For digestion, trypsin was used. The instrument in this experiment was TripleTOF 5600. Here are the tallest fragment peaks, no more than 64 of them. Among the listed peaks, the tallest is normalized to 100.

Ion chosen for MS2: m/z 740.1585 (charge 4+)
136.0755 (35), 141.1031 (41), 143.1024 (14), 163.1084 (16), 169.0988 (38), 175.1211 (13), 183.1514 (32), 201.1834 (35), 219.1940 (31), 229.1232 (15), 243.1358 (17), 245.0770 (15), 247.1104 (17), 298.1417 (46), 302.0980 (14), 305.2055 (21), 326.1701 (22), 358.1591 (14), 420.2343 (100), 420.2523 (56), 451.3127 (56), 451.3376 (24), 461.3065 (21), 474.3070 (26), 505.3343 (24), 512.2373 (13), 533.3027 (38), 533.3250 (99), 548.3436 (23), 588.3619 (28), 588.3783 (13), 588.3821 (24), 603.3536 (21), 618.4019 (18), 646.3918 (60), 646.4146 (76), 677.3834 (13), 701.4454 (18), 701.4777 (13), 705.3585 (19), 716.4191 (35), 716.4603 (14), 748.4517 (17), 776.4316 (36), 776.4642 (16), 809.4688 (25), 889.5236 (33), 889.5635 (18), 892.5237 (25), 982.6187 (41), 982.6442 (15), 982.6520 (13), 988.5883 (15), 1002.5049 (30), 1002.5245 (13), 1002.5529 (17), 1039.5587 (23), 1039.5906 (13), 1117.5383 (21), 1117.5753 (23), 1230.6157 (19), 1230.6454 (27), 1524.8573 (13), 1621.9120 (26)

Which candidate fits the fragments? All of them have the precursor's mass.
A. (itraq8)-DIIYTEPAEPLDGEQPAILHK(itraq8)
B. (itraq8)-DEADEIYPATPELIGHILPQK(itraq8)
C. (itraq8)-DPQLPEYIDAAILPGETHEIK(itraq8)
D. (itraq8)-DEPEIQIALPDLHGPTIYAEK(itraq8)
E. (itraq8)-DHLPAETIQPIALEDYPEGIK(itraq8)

Best fit: A
b and y ions matched: 10 for A, 2 for B, 2 for C, 2 for D and 3 for E.

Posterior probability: 99%
Peak assignments: 136.0755 (imm. Y), 298.1417 (int. EPA), 302.0980 (int. DGE), 326.1701 (int. PLD), 420.2343 (b1), 451.3127 (y1), 505.3343 (a2), 512.2373 (int. PLDGE), 533.3250 (b2), 588.3783 (y2), 618.4019 (a3), 646.4146 (b3), 809.4688 (b4), 892.5237 (b5-H2O), 982.6442 (y6), 1039.5587 (b6), 1524.8573 (y11), 1621.9120 (y12)